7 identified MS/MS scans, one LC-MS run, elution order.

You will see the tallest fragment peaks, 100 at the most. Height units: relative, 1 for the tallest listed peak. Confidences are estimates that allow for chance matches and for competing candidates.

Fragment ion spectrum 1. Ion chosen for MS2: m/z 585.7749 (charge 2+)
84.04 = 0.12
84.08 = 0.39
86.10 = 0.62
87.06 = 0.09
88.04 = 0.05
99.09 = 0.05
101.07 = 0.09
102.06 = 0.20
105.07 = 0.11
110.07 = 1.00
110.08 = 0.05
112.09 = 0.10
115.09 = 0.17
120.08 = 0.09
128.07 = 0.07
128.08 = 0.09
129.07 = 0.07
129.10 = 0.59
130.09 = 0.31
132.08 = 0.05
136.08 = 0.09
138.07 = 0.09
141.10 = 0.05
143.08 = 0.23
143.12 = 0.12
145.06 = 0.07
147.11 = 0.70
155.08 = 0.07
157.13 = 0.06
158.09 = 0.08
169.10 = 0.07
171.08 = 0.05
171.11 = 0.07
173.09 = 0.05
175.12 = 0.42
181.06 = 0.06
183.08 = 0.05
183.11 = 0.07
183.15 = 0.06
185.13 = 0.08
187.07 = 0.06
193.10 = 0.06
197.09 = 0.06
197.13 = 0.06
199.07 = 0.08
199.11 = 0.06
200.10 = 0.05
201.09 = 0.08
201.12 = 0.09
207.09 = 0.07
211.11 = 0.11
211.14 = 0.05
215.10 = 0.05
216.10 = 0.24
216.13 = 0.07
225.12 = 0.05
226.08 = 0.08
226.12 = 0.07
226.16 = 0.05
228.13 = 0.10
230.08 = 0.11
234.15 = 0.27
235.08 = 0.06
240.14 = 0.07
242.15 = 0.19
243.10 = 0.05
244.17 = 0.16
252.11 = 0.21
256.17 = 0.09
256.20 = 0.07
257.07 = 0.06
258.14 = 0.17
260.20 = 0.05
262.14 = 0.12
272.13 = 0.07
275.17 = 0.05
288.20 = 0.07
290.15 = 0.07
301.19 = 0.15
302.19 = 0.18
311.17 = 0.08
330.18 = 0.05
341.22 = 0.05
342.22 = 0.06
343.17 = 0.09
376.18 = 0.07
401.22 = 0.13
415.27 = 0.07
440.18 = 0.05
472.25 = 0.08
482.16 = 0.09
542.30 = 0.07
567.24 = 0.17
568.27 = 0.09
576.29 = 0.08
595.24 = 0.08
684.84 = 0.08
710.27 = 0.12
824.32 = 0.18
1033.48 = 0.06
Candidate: HNDDIDNLSK (99%)
Precursor error: +3.4 ppm | Explained intensity: 40% | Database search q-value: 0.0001 | Organism: Caenorhabditis elegans
Peak labels: 84.08 = Imm-K-17, 86.10 = Imm-L/I, 87.06 = Imm-N, 88.04 = Imm-D, 110.07 = Imm-H, 129.10 = y1-18, 130.09 = y1-17, 147.11 = y1, 216.13 = y2-18, 234.15 = y2, 235.08 = b2-17, 252.11 = b2, 482.16 = b4, 576.29 = y5, 595.24 = b5, 710.27 = b6, 824.32 = b7, 1033.48 = y9

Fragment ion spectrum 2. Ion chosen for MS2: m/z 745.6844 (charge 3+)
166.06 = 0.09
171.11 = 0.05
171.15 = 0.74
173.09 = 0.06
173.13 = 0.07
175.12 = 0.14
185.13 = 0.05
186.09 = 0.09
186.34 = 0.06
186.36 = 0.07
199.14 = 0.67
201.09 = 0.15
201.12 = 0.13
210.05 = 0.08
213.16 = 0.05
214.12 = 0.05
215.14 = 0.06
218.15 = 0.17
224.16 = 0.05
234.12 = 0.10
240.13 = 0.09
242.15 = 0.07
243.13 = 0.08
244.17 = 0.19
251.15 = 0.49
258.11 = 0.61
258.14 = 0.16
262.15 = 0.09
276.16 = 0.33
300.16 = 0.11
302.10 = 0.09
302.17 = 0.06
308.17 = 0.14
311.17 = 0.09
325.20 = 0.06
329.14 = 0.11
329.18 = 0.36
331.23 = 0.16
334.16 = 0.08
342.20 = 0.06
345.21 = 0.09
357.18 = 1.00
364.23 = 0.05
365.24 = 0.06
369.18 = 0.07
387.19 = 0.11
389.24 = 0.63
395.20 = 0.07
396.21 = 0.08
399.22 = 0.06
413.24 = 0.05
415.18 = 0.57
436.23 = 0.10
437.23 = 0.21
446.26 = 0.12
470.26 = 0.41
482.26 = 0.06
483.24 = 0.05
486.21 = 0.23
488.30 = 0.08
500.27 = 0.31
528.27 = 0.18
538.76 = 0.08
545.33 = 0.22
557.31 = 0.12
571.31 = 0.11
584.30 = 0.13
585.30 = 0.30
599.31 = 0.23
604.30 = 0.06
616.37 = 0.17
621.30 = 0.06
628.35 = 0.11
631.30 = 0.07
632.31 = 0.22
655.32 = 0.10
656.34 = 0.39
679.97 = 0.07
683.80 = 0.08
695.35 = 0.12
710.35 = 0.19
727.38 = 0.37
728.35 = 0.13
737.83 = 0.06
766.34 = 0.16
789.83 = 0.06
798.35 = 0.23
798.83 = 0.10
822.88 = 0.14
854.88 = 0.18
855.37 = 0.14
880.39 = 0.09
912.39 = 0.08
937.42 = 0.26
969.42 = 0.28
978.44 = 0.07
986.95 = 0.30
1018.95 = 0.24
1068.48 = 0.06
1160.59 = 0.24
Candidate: VVVNDLGGDRHGTSSSSSM(ox)ADK (90%)
Precursor error: +3.6 ppm | Explained intensity: 22% | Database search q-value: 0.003 | Organism: Caenorhabditis elegans
Peak labels: 171.15 = a2, 199.14 = b2, 683.80 = y13^2+, 695.35 = b14-18^2+, 766.34 = y16-64^2+, 789.83 = y16-17^2+, 798.35 = y16^2+, 822.88 = y17-64^2+, 854.88 = y17^2+, 880.39 = y18-64^2+, 912.39 = y18^2+, 937.42 = y19-64^2+, 969.42 = y19^2+, 978.44 = b20-18^2+, 986.95 = y20-64^2+, 1018.95 = y20^2+, 1068.48 = y21^2+

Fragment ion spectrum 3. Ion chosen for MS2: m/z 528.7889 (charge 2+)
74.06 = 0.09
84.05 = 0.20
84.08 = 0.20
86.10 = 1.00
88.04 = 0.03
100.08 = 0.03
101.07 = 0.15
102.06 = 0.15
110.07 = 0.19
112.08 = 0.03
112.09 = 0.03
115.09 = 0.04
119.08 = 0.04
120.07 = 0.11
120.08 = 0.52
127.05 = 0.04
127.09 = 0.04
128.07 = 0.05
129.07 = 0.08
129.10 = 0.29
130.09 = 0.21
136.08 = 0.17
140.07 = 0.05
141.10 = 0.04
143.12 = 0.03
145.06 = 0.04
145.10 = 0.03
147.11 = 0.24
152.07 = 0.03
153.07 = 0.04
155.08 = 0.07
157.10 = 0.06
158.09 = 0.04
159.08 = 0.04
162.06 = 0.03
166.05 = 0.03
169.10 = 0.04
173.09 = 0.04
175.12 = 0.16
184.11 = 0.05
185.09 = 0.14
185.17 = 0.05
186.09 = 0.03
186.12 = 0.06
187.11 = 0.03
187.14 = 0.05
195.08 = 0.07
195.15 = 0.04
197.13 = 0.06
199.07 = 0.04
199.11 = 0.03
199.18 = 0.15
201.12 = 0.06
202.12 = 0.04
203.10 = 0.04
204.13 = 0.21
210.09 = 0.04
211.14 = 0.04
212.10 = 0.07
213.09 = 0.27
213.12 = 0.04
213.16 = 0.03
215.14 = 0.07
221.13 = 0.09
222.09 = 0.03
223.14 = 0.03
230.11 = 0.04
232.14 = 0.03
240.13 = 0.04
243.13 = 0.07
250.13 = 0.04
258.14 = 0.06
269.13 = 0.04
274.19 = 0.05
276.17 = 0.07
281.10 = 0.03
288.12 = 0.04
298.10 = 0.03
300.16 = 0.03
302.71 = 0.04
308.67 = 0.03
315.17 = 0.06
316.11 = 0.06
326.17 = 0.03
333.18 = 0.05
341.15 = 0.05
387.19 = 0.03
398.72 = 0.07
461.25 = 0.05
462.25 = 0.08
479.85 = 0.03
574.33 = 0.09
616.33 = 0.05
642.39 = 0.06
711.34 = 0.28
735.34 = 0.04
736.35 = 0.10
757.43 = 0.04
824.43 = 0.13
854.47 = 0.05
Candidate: TTPDIPASVR (95%)
Precursor error: +2.0 ppm | Explained intensity: 21% | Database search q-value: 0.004 | Organism: Caenorhabditis elegans
Peak labels: 74.06 = a1, 86.10 = Imm-L/I, 88.04 = Imm-D, 112.09 = Imm-R-17, 158.09 = y1-17, 175.12 = y1, 185.09 = b2-18, 203.10 = b2, 274.19 = y2, 300.16 = b3, 642.39 = y6, 757.43 = y7, 854.47 = y8

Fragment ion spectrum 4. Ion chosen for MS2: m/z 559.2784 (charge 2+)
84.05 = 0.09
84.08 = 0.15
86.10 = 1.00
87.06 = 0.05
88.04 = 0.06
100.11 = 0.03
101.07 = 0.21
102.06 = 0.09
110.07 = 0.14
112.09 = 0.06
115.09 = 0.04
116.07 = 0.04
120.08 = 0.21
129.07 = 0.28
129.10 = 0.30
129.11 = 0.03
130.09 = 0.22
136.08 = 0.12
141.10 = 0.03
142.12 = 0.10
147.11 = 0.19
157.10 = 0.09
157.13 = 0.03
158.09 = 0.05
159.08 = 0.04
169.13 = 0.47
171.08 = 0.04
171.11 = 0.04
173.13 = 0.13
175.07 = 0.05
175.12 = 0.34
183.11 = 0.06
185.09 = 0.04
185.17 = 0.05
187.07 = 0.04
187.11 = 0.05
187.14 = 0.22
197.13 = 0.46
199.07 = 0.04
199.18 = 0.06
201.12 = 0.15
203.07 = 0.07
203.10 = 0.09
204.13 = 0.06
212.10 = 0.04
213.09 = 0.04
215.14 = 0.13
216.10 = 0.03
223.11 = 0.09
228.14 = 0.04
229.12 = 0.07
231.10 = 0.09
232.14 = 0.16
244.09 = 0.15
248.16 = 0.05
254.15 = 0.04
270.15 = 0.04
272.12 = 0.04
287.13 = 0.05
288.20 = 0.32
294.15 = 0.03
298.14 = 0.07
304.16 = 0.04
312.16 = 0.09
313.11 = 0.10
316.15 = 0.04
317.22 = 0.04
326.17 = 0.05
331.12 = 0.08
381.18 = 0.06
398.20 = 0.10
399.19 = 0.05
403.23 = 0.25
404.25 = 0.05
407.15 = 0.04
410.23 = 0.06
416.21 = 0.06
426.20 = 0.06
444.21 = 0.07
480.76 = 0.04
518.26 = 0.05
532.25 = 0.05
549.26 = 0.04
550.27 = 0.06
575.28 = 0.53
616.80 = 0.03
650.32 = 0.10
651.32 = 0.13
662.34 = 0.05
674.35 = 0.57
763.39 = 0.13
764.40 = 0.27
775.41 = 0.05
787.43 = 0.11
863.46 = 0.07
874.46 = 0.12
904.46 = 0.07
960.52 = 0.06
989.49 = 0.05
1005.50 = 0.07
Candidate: GADSLVGDVER (99%)
Precursor error: +1.0 ppm | Explained intensity: 41% | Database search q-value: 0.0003 | Organism: Caenorhabditis elegans
Peak labels: 84.05 = Imm-E-18, 86.10 = Imm-L/I, 88.04 = Imm-D, 101.07 = a2, 102.06 = Imm-E, 112.09 = Imm-R-17, 129.07 = b2, 129.11 = Imm-R, 158.09 = y1-17, 175.12 = y1, 216.10 = a3, 244.09 = b3, 272.12 = int(VGD), 287.13 = y2-17, 298.14 = int(DSL-18), 304.16 = y2, 313.11 = b4-18, 316.15 = int(DSL), 331.12 = b4, 403.23 = y3, 416.21 = a5, 426.20 = b5-18, 444.21 = b5, 518.26 = y4, 550.27 = parent-18^2+, 575.28 = y5, 674.35 = y6, 787.43 = y7, 874.46 = y8, 989.49 = y9
Probably mixed in: GVPVLTTTDGR (2+, m/z 558.31): 157.10 = b2, 232.14 = y2, 254.15 = b3, 549.26 = y5, 650.32 = y6, 763.39 = y7

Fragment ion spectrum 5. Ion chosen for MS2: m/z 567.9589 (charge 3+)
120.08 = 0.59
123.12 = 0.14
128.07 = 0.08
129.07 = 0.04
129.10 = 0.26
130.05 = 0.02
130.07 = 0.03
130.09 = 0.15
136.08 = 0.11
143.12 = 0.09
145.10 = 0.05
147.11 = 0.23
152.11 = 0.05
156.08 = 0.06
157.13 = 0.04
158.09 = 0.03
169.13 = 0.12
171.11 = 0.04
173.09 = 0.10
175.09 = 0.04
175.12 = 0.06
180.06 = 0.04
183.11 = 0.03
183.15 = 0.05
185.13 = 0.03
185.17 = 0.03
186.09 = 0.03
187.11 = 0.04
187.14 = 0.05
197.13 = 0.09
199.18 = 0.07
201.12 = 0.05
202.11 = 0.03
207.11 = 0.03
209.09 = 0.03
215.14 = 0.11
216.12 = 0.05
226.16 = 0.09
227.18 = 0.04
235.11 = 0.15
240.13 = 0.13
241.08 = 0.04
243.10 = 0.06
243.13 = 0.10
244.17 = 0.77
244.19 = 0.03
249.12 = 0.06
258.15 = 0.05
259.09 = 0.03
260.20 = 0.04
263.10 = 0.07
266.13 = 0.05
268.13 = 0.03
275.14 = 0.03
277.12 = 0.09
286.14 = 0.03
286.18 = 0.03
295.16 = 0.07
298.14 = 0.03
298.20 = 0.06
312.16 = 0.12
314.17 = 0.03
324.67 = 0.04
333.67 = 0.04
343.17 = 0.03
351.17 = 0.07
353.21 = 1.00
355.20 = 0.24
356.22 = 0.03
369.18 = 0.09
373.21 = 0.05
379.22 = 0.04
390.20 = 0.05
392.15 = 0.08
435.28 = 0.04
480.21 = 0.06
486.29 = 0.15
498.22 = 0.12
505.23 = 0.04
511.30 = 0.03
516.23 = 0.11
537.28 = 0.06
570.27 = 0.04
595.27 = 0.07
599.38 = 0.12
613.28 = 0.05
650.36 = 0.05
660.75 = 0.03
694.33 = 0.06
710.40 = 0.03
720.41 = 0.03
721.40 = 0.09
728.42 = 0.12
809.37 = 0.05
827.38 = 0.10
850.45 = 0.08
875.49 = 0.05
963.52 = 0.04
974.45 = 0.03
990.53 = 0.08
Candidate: EKEEPVDFEILEPK (99%)
Precursor error: +2.3 ppm | Explained intensity: 46% | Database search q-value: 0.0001 | Organism: Caenorhabditis elegans
Peak labels: 120.08 = Imm-F, 129.10 = y1-18, 130.09 = y1-17, 147.11 = y1, 187.11 = y3^2+, 226.16 = y2-18, 240.13 = b2-18, 244.17 = y2, 258.15 = b2, 298.14 = b5-18^2+, 312.16 = int(PVD), 355.20 = y3-18, 356.22 = int(EIL), 369.18 = b3-18, 373.21 = y3, 390.20 = int(FEI), 392.15 = int(DFE), 486.29 = y4, 498.22 = b4-18, 505.23 = int(DFEI), 516.23 = b4, 595.27 = b5-18, 599.38 = y5, 613.28 = b5, 710.40 = y6-18, 728.42 = y6, 809.37 = b7-18, 827.38 = b7, 875.49 = y7, 974.45 = b8

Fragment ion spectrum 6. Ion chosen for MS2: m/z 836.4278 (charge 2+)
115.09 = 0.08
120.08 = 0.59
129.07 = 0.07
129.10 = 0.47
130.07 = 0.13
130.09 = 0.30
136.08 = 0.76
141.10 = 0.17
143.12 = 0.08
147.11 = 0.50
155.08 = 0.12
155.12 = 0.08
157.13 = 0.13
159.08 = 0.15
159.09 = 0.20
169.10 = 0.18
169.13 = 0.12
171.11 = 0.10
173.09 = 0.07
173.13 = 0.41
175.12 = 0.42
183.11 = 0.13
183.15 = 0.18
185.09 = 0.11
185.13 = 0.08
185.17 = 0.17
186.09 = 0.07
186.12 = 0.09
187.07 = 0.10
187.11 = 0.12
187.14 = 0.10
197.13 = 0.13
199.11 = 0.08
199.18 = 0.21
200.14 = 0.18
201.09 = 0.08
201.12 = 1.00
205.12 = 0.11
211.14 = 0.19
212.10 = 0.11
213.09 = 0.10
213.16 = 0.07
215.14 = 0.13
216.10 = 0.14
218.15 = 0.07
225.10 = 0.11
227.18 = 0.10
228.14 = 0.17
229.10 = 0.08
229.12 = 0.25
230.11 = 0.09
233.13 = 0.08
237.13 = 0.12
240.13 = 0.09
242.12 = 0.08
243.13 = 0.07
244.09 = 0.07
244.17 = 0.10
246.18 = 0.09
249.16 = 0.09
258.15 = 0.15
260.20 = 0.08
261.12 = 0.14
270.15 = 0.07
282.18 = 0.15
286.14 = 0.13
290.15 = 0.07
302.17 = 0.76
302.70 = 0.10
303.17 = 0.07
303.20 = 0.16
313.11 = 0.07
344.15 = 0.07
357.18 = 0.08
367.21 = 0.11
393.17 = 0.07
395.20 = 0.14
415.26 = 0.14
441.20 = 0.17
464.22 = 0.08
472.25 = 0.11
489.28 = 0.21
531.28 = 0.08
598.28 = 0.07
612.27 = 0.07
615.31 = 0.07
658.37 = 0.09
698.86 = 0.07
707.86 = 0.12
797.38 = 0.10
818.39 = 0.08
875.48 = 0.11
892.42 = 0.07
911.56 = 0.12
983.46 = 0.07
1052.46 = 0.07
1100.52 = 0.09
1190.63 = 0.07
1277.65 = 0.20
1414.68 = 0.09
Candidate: SAVHSTVDWSIWGVK (99%)
Precursor error: -0.4 ppm | Explained intensity: 22% | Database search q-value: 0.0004 | Organism: Caenorhabditis elegans
Peak labels: 129.10 = y1-18, 130.09 = y1-17, 147.11 = y1, 159.08 = b2, 159.09 = Imm-W, 240.13 = b3-18, 246.18 = y2, 258.15 = b3, 303.20 = y3, 367.21 = a4, 395.20 = b4, 472.25 = y4-17, 489.28 = y4, 698.86 = y12-18^2+, 707.86 = y12^2+, 797.38 = b8, 875.48 = y7, 983.46 = b9, 1190.63 = y10, 1277.65 = y11

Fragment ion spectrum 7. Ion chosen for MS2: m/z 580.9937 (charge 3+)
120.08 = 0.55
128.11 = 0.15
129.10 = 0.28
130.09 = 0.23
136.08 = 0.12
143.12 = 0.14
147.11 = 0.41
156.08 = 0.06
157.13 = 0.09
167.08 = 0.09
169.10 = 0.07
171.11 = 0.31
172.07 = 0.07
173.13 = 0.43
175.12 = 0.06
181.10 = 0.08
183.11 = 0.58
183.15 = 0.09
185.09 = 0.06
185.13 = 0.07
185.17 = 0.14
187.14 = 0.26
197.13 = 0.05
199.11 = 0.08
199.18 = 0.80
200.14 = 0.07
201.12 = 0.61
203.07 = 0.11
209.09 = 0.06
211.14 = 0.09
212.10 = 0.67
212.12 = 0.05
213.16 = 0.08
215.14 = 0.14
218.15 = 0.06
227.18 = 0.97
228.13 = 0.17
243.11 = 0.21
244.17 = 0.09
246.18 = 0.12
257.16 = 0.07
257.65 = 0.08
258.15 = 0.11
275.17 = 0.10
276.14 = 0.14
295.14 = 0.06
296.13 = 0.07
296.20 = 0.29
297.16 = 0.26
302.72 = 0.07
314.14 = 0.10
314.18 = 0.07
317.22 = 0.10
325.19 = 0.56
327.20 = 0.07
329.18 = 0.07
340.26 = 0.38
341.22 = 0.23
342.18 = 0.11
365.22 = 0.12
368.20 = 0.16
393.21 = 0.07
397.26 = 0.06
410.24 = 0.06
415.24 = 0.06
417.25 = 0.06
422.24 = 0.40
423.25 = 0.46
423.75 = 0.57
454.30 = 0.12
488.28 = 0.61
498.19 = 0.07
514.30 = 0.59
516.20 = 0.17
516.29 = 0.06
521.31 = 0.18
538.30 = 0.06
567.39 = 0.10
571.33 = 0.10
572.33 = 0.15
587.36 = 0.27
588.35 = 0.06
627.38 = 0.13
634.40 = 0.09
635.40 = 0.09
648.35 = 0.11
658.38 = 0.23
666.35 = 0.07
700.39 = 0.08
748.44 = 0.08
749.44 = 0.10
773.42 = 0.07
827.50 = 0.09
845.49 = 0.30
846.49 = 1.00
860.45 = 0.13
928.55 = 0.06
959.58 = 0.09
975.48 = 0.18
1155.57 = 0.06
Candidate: QPALQQFTTVLPAQAK (99%)
Precursor error: +1.3 ppm | Explained intensity: 21% | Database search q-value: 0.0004 | Organism: Caenorhabditis elegans
Peak labels: 120.08 = Imm-F, 129.10 = y1-18, 130.09 = y1-17, 147.11 = y1, 200.14 = y2-18, 201.12 = y2-17, 209.09 = b2-17, 218.15 = y2, 257.65 = y5^2+, 297.16 = b3, 329.18 = y3-17, 393.21 = b4-17, 410.24 = b4, 417.25 = y4, 514.30 = y5, 538.30 = b5, 627.38 = y6, 648.35 = b6-18, 666.35 = b6, 827.50 = y8, 928.55 = y9

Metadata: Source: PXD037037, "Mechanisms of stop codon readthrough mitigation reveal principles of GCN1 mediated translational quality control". Species listed for the study: Caenorhabditis elegans and Homo sapiens. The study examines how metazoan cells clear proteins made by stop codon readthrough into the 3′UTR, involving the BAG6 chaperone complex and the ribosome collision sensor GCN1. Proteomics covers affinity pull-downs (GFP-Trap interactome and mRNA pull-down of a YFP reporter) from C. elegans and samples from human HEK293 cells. The proteins had been digested by trypsin. Note that the data were acquired on Q Exactive HF with HCD fragmentation.